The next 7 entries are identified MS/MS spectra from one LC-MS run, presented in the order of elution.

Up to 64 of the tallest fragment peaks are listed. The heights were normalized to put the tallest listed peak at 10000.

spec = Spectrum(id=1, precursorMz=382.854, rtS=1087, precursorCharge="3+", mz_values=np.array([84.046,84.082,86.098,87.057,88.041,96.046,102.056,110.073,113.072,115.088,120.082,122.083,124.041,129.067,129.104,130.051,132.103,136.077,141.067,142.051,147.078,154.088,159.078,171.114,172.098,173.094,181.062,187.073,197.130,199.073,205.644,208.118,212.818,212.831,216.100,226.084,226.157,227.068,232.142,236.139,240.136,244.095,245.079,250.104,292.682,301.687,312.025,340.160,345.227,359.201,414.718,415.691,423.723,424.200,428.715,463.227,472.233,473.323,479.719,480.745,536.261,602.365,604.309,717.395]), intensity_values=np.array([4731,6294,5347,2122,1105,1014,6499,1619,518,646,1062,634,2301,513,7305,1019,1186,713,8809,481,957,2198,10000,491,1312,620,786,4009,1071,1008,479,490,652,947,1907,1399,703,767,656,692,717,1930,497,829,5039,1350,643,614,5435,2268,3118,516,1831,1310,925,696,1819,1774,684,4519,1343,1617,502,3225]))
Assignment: GENEDEKGRL - very high, 99%
Formula: C45H75N15O20
From protein: TELO2-interacting protein 2 (TTI2, Q6NXR4)
Neutral mass: 1145.540 Da
Fragment matches: 159.078 a2, 102.056 Imm-E, 84.082 Imm-K-NH3, 345.227 y3, 86.098 Imm-L/I, 292.682 y5-H2O++, 84.046 Imm-E-H2O, 480.745 y8++, 187.073 b2, 717.395 y6, 414.718 y7-H2O++, 359.201 y6++, 87.057 Imm-N, 244.095 EN internal, 216.100 EN-CO internal, 423.723 y7++, 472.233 y8-NH3++, 473.323 y4, 602.365 y5, 226.084 EN-H2O internal, 301.687 y5++, 536.261 y9-H2O++, 132.103 y1, 88.041 Imm-D, 227.068 ED-H2O internal, 245.079 ED internal

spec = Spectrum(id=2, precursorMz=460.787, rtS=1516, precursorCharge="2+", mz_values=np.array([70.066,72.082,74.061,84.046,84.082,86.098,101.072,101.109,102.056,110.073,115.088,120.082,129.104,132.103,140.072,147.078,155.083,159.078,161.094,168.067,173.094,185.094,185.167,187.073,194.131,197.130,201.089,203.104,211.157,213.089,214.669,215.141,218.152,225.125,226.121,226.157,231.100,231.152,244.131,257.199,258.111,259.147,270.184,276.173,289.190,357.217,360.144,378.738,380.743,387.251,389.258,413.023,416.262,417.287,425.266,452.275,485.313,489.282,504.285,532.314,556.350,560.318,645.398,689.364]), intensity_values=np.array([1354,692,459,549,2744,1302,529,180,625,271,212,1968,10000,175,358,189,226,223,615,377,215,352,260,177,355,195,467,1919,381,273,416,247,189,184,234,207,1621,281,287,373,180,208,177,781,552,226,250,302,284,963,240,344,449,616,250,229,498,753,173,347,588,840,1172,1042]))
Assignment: KFLDKAKA - very high, 99%
Formula: C43H73N11O11
From protein: Nucleolar GTP-binding protein 2 (GNL2, Q13823)
Neutral mass: 919.559 Da
Fragment matches: 84.082 Imm-K-NH3, 120.082 Imm-F, 86.098 Imm-L/I, 645.398 y6, 276.173 b2, 417.287 y4, 289.190 y3, 416.262 b7++, 532.314 y5, 244.131 b4-NH3++, 389.258 b3, 452.275 precursor-NH3++, 357.217 LDK internal, 259.147 b2-NH3, 218.152 y2, 101.109 a1, 504.285 b4

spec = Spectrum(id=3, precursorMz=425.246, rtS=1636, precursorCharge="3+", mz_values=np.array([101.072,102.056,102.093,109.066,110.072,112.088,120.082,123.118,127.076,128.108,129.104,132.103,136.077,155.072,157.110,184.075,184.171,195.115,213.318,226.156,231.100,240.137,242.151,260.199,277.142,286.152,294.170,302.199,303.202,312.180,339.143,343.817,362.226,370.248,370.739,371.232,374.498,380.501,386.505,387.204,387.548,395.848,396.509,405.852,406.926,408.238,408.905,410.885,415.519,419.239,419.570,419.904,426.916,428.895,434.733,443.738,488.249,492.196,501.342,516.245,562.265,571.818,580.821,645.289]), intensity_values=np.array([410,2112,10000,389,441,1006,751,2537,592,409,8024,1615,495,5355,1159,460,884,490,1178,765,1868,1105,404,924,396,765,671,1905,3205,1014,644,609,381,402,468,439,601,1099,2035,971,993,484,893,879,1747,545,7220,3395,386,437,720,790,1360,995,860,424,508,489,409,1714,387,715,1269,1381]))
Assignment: RETEEKLQKL - high, 90%
Formula: C54H96N16O19
From protein: ATPase MORC2 (MORC2, Q9Y6X9)
Neutral mass: 1272.716 Da
Fragment matches: 102.056 Imm-E, 516.245 b4, 132.103 y1, 645.289 b5, 112.088 Imm-R-NH3, 387.204 b3, 260.199 y2, 434.733 b7-H2O++, 419.904 precursor-NH3+++ isotope, 286.152 b2, 419.570 precursor-NH3+++, 571.818 b9++, 488.249 a4, 370.739 y6-H2O++, 371.232 y3-NH3, 419.239 precursor-H2O+++, 443.738 b7++, 101.072 Imm-Q, 501.342 y4, 370.248 y3-H2O

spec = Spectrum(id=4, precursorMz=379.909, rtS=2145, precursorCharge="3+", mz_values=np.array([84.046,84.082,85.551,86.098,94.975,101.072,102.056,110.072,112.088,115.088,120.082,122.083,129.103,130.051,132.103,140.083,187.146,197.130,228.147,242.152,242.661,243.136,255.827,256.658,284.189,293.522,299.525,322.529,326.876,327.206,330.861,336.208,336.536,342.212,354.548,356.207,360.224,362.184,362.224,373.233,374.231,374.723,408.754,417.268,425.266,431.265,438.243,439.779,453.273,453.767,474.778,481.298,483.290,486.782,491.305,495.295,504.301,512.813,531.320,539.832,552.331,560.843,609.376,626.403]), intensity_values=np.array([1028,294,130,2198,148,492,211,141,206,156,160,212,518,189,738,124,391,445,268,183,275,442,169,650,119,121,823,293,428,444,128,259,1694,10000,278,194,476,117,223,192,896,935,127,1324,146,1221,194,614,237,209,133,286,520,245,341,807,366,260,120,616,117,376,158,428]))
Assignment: RAQRPRLQL - very high, 99%
Formula: C48H88N20O12
From protein: Eukaryotic translation initiation factor 4H (EIF4H, Q15056)
Neutral mass: 1136.705 Da
Fragment matches: 86.098 Imm-L/I, 431.265 b7-NH3++, 84.046 Imm-Q-NH3, 374.723 b6-NH3++, 374.231 precursor-NH3+++, 132.103 y1, 256.658 b4++, 439.779 b7++, 101.072 Imm-Q, 243.136 y2-NH3, 626.403 y5, 491.305 y8++, 228.147 b2, 112.088 Imm-R-NH3, 356.207 b3, 242.152 y2-H2O

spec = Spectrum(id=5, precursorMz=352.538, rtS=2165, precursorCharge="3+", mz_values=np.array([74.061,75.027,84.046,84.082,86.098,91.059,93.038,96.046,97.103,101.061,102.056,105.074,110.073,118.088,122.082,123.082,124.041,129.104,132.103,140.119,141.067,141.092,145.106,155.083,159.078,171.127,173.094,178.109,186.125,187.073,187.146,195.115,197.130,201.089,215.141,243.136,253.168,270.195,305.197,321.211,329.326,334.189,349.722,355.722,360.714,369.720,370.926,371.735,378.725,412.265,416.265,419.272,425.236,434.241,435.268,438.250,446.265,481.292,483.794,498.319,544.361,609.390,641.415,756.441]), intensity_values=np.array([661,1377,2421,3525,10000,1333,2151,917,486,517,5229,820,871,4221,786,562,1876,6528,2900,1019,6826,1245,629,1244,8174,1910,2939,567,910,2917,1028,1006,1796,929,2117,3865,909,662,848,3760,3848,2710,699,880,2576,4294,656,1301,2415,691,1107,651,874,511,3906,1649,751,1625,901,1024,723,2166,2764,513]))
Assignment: GELRGPGKEL - very high, 99%
Formula: C45H78N14O15
From protein: MRN complex-interacting protein (MRNIP, Q6NTE8)
Neutral mass: 1054.592 Da
Fragment matches: 86.098 Imm-L/I, 159.078 a2, 102.056 Imm-E, 369.720 y7-H2O++, 435.268 y8++, 243.136 y2-H2O, 84.082 Imm-K-NH3, 187.073 b2, 132.103 y1, 84.046 Imm-E-H2O, 378.725 y7++, 438.250 b4-H2O, 446.265 y4, 756.441 y7

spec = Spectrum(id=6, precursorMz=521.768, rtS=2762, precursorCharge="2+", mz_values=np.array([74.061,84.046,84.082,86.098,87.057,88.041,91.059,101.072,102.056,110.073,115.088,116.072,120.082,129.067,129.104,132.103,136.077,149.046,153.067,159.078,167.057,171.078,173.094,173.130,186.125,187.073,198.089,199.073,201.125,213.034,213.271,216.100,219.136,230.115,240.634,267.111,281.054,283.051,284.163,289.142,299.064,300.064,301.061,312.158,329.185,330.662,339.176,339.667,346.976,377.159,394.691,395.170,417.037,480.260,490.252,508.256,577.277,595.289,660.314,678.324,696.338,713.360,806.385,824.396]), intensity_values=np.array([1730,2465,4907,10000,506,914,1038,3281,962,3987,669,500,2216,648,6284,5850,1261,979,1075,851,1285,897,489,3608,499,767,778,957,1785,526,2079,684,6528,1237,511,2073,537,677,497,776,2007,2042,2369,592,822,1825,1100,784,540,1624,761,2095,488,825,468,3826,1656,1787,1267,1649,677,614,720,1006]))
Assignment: HEQLSTQSL - very high, 99%
Formula: C43H71N13O17
From protein: Clathrin heavy chain 1 (CLTC, Q00610)
Neutral mass: 1041.521 Da
Fragment matches: 86.098 Imm-L/I, 219.136 y2, 132.103 y1, 110.073 Imm-H, 508.256 b4, 101.072 Imm-Q, 84.046 Imm-E-H2O, 395.170 b3, 267.111 b2, 595.289 b5, 201.125 y2-H2O, 74.061 Imm-T, 577.277 b5-H2O, 678.324 b6-H2O, 377.159 b3-H2O, 230.115 TQ internal, 824.396 b7, 102.056 Imm-E, 480.260 a4, 329.185 y3-H2O, 339.667 b6-H2O++, 198.089 QS-H2O internal, 289.142 b5-H2O++, 806.385 b7-H2O, 216.100 QS internal, 696.338 b6

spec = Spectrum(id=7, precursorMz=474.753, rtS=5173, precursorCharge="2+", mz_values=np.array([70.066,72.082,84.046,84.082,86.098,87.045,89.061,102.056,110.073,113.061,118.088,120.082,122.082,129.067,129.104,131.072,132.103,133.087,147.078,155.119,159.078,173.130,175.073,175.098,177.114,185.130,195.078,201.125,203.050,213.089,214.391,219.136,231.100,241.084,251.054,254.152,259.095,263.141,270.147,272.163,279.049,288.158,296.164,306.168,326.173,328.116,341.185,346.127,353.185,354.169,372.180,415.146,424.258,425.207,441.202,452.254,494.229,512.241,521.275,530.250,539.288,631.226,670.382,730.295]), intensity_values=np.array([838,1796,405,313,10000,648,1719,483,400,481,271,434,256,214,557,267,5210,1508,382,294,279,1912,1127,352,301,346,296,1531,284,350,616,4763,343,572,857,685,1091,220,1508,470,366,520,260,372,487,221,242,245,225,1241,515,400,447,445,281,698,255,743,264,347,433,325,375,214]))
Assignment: EEIASISSL - very high, 99%
Formula: C40H69N9O17
From protein: Rab GTPase-binding effector protein 1 (RABEP1, Q15276)
Neutral mass: 947.491 Da
Fragment matches: 86.098 Imm-L/I, 132.103 y1, 219.136 y2, 201.125 y2-H2O, 354.169 b3-H2O, 175.073 SS internal, 259.095 b2, 512.241 b5-H2O, 254.152 IAS-H2O internal, 241.084 b2-H2O, 288.158 y3-H2O, 372.180 b3, 102.056 a1, 272.163 IAS internal, 425.207 b4-H2O, 84.046 Imm-E-H2O, 147.078 SS-CO internal, 306.168 y3, 530.250 b5, 185.130 IA internal, 231.100 a2, 159.078 AS internal

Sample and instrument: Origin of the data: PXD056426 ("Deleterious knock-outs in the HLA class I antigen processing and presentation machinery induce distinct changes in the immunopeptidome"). Sample source (organism): Homo sapiens. The sample: strain: HAP1; material: cultured cells; extract: HLA class I immunopeptides (W6/32 immunoprecipitation). The peptides went into the measurement without being digested by a protease. Which instrument and fragmentation? Q Exactive HF and HCD.